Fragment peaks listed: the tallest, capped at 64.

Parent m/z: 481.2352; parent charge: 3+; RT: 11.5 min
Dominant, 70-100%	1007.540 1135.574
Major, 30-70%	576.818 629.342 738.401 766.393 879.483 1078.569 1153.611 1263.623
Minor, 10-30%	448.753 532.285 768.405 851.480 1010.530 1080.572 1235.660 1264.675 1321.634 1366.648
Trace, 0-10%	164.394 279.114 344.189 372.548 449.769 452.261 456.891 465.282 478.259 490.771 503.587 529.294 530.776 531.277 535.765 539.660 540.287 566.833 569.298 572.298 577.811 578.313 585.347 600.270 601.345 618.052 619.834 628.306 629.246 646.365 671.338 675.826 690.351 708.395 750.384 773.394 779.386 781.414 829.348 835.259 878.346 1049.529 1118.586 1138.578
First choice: MREIVHIQAGQCG
Estimated confidence: 0.40
Close rivals: MREIVHLQAGQCG (prob. 0.40); another sequence or form (prob. 0.20)
I/L variants: identical fragment masses.
Precursor neutral mass: 1440.684 Da
Matched peaks under the best match:
530.776: b9-H2O^2
531.277: b9-NH3^2
601.345: a5
629.342: b5
738.401: a6
766.393: b6
851.480: a7
879.483: b7
1007.540: b8
1078.569: b9
1118.586: b10-NH3
1135.574: b10
1366.648: b12

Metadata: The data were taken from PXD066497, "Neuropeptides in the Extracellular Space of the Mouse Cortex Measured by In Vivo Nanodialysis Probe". The sample comes from Mus musculus. The samples were not digested with a protease. Run on timsTOF Pro.